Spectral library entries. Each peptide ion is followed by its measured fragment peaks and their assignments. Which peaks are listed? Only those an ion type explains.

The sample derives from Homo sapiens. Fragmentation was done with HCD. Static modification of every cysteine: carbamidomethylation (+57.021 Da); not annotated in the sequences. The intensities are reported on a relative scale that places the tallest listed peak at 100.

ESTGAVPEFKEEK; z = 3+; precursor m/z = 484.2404
> 120.081 5 = imm F
> 129.102 20 = y(1)-H2O
> 130.086 6 = y(1)-NH3
> 141.066 3 = TG-H2O internal
> 147.113 7 = y(1)
> 159.076 13 = TG internal
> 189.087 5 = a(2)
> 197.129 4 = VP internal
> 199.071 13 = b(2)-H2O
> 199.108 11 = PE-CO internal
> 227.103 21 = PE internal
> 230.112 23 = TGA internal
> 258.145 15 = y(2)-H2O
> 258.634 3 = y(4)-NH3²⁺
> 276.153 11 = y(2)
> 340.684 10 = y(5)²⁺
> 357.141 19 = b(4)-H2O
> 387.190 6 = y(3)-H2O
> 405.200 12 = y(3)
> 444.725 4 = y(7)-H2O²⁺
> 446.189 3 = b(5)
> 453.731 100 = y(7)²⁺
> 502.267 5 = PEFK internal
> 503.268 19 = y(8)²⁺
> 533.295 13 = y(4)
> 567.295 13 = y(10)²⁺
> 631.312 12 = PEFKE internal
> 680.361 30 = y(5)
> 760.347 11 = PEFKEE internal
> 791.402 4 = y(6)-H2O
> 809.403 16 = y(6)
> 906.454 82 = y(7)
Est. probability: 0.99

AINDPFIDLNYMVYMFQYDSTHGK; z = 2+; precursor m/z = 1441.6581
> 120.079 23 = imm F
> 136.074 12 = imm Y
> 157.132 32 = a(2)
> 185.127 33 = b(2)
> 200.138 13 = IN-CO internal
> 217.132 41 = PF-CO internal
> 228.132 19 = IN internal
> 245.126 75 = PF internal
> 299.169 10 = b(3)
> 327.126 17 = NDP internal
> 341.190 39 = y(3)
> 343.158 17 = IND internal
> 358.207 10 = PFI internal
> 360.153 23 = DPF internal
> 394.174 16 = YMV internal
> 414.196 38 = b(4)
> 442.237 18 = y(4)
> 473.236 74 = DPFI internal
> 474.193 19 = NDPF internal
> 529.268 56 = y(5)
> 644.295 31 = y(6)
> 658.318 43 = b(6)
> 700.364 19 = PFIDLN internal
> 771.402 19 = b(7)
> 807.360 25 = y(7)
> 886.426 18 = b(8)
> 917.410 16 = y(8)-H2O
> 918.398 19 = y(8)-NH3
> 935.418 17 = y(8)
> 1082.477 44 = y(9)
> 1213.520 36 = y(10)
> 1358.577 13 = y(11)-H2O
> 1376.582 100 = y(11)
> 1475.650 45 = y(12)
> 1606.688 50 = y(13)
> 1769.747 32 = y(14)
> 1996.902 29 = y(16)
Est. probability: 0.99

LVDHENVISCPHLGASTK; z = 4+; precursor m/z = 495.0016
> 147.113 25 = y(1)
> 185.165 71 = a(2)
> 186.123 6 = NV-CO internal
> 207.125 7 = PH-CO internal
> 213.159 19 = b(2)
> 214.118 7 = NV internal
> 220.076 7 = SC-CO internal
> 225.098 9 = DH-CO internal
> 235.118 21 = PH internal
> 248.070 27 = SC internal
> 248.161 7 = y(2)
> 249.099 6 = HE-H2O internal
> 253.093 41 = DH internal
> 267.110 6 = HE internal
> 352.161 7 = VDH internal
> 354.669 6 = b(6)²⁺
> 357.200 16 = y(7)²⁺
> 382.137 19 = DHE internal
> 405.728 66 = y(8)²⁺
> 463.251 42 = y(5)
> 477.230 6 = y(9)-NH3²⁺
> 480.221 5 = HENV internal
> 485.741 7 = y(9)²⁺
> 529.258 47 = y(10)²⁺
> 550.607 30 = y(15)³⁺
> 566.297 9 = a(5)
> 576.336 32 = y(6)
> 585.802 34 = y(11)²⁺
> 588.949 36 = y(16)³⁺
> 594.290 17 = b(5)
> 621.970 22 = y(17)³⁺
> 680.334 10 = a(6)
> 708.334 60 = b(6)
> 713.393 26 = y(7)
> 807.398 39 = b(7)
> 810.449 100 = y(8)
> 970.473 7 = y(9)
> 1057.506 31 = y(10)
Est. probability: 0.99